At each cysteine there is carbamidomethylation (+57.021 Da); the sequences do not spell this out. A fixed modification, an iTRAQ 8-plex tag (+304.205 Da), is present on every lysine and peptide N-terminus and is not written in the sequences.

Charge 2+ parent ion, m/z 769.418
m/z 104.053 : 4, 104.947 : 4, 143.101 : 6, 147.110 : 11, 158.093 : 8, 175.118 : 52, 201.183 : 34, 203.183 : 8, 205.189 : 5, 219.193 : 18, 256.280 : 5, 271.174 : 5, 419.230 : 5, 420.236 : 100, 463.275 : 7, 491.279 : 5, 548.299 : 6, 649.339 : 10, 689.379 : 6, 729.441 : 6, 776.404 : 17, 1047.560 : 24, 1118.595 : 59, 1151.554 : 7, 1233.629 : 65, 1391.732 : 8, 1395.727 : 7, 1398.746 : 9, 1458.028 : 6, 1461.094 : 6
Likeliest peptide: DAGTISGMNVLR
Confidence: 0.99
PTMs: only the fixed ones; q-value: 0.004; Order taken from the database: G7-N9, V10-L11
Fragment ions:
ion	m/z
y1	175.118
y6	689.379
y7	776.404
y10	1047.560
y11	1118.595
b1	420.236
b2	491.279
b3	548.299
b4	649.339
b9	1151.554
y1-NH3	158.093
y2-NH3	271.174
b10-NH3	1233.629
a2	463.275
imm M	104.053

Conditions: This one is from Prorocentrum donghaiense. Recorded for this sample: material: cells; medium: K medium in filtered seawater (30 psu); itraq mix: 19, 22, 25 and 28 °C, two biological replicates each. Protein digestion was performed with trypsin. Spectra were recorded on Q Exactive using HCD fragmentation.